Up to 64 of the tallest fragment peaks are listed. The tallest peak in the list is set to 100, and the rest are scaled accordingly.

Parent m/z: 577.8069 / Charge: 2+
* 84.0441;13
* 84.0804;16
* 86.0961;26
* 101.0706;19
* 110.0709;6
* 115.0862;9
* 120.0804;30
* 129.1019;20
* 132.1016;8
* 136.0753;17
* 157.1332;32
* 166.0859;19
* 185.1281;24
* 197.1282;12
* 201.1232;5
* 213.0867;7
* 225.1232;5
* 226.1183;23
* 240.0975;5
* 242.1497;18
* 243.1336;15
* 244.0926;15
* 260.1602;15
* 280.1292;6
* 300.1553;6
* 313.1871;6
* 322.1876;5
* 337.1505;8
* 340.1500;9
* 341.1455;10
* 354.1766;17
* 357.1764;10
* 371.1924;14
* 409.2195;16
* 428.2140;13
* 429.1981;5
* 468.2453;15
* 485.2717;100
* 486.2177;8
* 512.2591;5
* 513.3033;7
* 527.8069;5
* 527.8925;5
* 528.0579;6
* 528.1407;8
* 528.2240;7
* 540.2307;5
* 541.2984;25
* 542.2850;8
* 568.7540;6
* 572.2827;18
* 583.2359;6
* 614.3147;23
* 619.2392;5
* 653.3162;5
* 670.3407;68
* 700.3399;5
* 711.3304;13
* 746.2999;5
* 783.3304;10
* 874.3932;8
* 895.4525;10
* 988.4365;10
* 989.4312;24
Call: ALQDLEPQQL
ID confidence: secure, 99%
Modifications: none | Theoretical neutral mass: 1153.5979 Da | Intensity explained: 58% | Backbone bonds with an ion: 7 of 9 | Protein: Integrator complex subunit 1 (INTS1, Q8N201) | Protein positions: 1235-1244 | Organism: Homo sapiens | Precursor neutral mass: 1153.599 Da | Order not shown by the fragments: A1-L2, P7-Q8
Annotated peaks: 485.2717 y(4), 670.3407 b(6), 157.1332 a(2), 86.0961 L/I immonium, 541.2984 b(5), 185.1281 b(2), 614.3147 y(5), 226.1183 internal PQ, 101.0706 Q immonium, 242.1497 y(2)-H2O, 354.1766 internal PQQ, 244.0926 internal QD, 243.1336 y(2)-NH3, 468.2453 y(4)-NH3, 260.1602 y(2), 371.1924 y(3)-NH3, 84.0441 E-H2O immonium, 428.2140 b(4), 357.1764 internal LQD, 895.4525 b(8), 132.1016 y(1), 486.2177 internal QDLE, 513.3033 a(5), 313.1871 b(3), 653.3162 b(6)-NH3
Apparently also in the isolation window: ALADPDQYNF, 2+, precursor 577.26. Ions: 166.0859 y(1), 280.1292 y(2), 711.3304 b(7), 783.3304 y(6), 874.3932 b(8), 988.4365 b(9)

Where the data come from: The origin of the sample is Homo sapiens. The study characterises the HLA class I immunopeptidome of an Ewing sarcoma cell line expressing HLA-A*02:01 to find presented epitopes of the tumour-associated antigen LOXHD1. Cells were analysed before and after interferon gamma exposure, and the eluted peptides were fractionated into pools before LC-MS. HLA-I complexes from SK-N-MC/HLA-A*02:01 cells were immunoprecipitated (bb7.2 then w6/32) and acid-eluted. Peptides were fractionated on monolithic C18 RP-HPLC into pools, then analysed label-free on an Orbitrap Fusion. The sample: run type: fraction series; strain: SK-N-MC expressing HLA-A*02:01; material: cells; health: Ewing sarcoma; treatment: interferon gamma; dose: 100 IU/mL; time: 24 h; extract: HLA class I peptides (bb7.2 immunoprecipitation); fraction: 9. The peptides went into the measurement without being digested by a protease. Spectra were recorded on Orbitrap Fusion using HCD fragmentation.